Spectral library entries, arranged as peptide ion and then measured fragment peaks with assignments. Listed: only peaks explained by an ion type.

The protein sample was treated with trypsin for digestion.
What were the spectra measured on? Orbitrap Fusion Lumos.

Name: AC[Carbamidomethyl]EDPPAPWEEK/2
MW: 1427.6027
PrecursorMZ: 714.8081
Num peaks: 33
102.055 25 imm E
129.102 31 y1-H2O
130.086 15 y1-NH3
133.042 30 imm C(cam)
147.112 36 y1
204.080 99 a2
232.074 248 b2
256.145 25 PW-CO internal
258.144 17 y2-H2O
262.087 15 C[Carbamidomethyl]E-CO internal
266.150 39 PPA internal
276.154 39 y2
284.138 25 PW internal
290.080 29 C[Carbamidomethyl]E internal
361.118 38 b3
387.095 14 C[Carbamidomethyl]ED-H2O internal
387.188 21 y3-H2O
405.105 87 C[Carbamidomethyl]ED internal
405.198 31 y3
413.183 59 PWE internal
476.144 35 b4
484.222 19 APWE internal
542.224 28 PWEE internal
591.268 18 y4
670.774 16 y11-NH3(2+)
678.327 44 PPAPWE internal
688.328 363 y5
741.287 27 b7
759.366 60 y6
856.421 210 y7
935.462 48 y8-H2O
953.471 999 y8
1068.502 41 y9
P(correct): 99%

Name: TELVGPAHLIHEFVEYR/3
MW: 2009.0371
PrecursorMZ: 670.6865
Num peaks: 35
110.071 77 imm H
120.081 23 imm F
127.086 22 GP-CO internal
136.075 46 imm Y
155.081 24 GP internal
158.092 24 y1-NH3
175.119 58 y1
185.165 98 LV-CO internal
203.102 378 a2
213.088 19 b2-H2O
213.160 72 LV internal
215.139 34 EL-CO internal
223.156 22 HL-CO internal
231.097 708 b2
243.134 27 EL internal
251.149 43 HL internal
306.156 50 PAH internal
322.186 24 AHL internal
326.171 32 b3-H2O
338.182 192 y2
344.181 252 b3
363.176 55 GPAH internal
419.240 41 PAHL internal
467.226 34 y3
566.294 43 y4
713.360 161 y5
842.397 190 y6
979.461 559 y7
1092.544 484 y8
1205.629 290 y9
1413.722 50 y11
1510.775 324 y12
1567.798 999 y13
1666.869 491 y14
1779.949 382 y15
P(correct): 99%

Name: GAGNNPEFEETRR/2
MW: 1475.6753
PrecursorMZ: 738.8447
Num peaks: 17
101.070 11 a2
175.119 57 y1
300.129 15 b4
397.145 21 b5-NH3
432.268 10 y3
544.287 18 y4-NH3
561.306 10 y4
673.322 14 y5-NH3
729.837 14 p-H2O(2+)
820.391 33 y6-NH3
837.421 33 y6
1046.489 140 y8-NH3
1063.514 109 y8
1177.560 21 y9
1302.576 18 b12
1348.625 40 y11
1476.678 999 p
P(correct): 99%

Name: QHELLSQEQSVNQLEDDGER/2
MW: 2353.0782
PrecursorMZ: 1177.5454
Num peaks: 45
110.070 84 imm H
175.118 191 y1
248.114 403 b2-H2O
249.097 635 b2-NH3
266.124 272 b2
267.108 72 HE internal
361.182 999 y3
377.156 188 b3-H2O
378.140 870 b3-NH3
380.192 38 HEL internal
395.166 427 b3
459.183 35 y4-NH3
476.209 472 y4
490.242 188 b4-H2O
491.224 688 b4-NH3
508.252 168 b4
591.234 215 y5
593.338 45 a5
603.319 102 b5-H2O
604.309 151 b5-NH3
621.333 109 b5
690.360 43 b6-H2O
691.346 50 b6-NH3
708.367 71 b6
720.277 217 y6
818.414 53 b7-H2O
833.359 166 y7
943.418 35 y8-H2O
944.390 58 y8-NH3
947.458 55 b8-H2O
961.419 74 y8
965.466 54 b8
1058.444 55 y9-NH3
1075.460 291 y9
1168.540 326 p-H2O(2+)
1261.558 363 y11
1372.600 127 y12-NH3
1389.616 252 y12
1500.635 43 y13-H2O
1518.671 185 y13
1629.689 63 y14-NH3
1646.714 74 y14
1716.742 50 y15-NH3
1733.755 358 y15
1846.832 157 y16
P(correct): 99%

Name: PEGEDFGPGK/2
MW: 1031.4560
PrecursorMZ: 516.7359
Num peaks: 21
102.055 102 imm E
120.080 92 imm F
129.102 342 y1-H2O
130.086 122 y1-NH3
147.113 246 y1
186.123 57 y2-H2O
199.107 631 a2
204.134 96 y2
227.102 381 b2
283.177 133 y3-H2O
284.124 109 b3
301.186 483 y3
358.208 463 y4
505.275 359 y5
528.197 140 b5
620.298 96 y6
749.350 81 y7
788.357 58 y8-H2O
806.365 999 y8
917.407 305 y9-H2O
935.406 921 y9
P(correct): 99%